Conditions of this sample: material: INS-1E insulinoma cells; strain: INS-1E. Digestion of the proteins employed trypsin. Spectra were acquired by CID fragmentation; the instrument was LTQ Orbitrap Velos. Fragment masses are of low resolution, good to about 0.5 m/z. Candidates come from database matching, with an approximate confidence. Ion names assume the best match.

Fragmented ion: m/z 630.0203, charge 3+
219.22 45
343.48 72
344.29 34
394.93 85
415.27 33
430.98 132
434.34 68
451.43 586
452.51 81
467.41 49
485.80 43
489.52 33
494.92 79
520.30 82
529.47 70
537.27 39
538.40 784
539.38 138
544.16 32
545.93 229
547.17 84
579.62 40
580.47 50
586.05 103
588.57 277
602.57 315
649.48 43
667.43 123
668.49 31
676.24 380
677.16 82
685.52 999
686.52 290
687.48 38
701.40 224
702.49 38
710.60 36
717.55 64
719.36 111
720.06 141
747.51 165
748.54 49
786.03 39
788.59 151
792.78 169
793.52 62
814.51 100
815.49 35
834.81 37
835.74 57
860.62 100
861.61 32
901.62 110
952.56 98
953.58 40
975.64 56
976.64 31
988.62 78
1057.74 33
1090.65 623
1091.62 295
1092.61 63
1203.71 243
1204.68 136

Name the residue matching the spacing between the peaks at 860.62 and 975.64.
Spacing 115.02 -> aspartate (D), residue mass 115.03.

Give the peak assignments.
y3++ 343.48, b5++ 430.98, y1+ 451.43, y1+ isotope 452.51, b2-H2O+ 529.47, y2+ 538.40, y2+ isotope 539.38, b7++ 545.93, b8++ 602.57, b9++ 676.24, y3+ 685.52, y3+ isotope 686.52, b10-H2O++ 710.60, b4+ 747.51, b4+ isotope 748.54, b5+ 860.62, b5+ isotope 861.61, b6+ 975.64, b6+ isotope 976.64, b7+ 1090.65, b7+ isotope 1091.62, b8+ 1203.71, b8+ isotope 1204.68

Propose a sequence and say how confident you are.
- [iTRAQ8plex]-ELEALDDIFSK[iTRAQ8plex] (confidence 0.99)

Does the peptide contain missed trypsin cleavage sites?
Missed sites: 0.

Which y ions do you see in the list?
y1, y2 and y3.

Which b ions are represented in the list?
b4, b5, b6, b7, b8 and b9.

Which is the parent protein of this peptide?
Neudesin (Nenf, Q6IUR5, Rattus norvegicus), residues 120 to 130.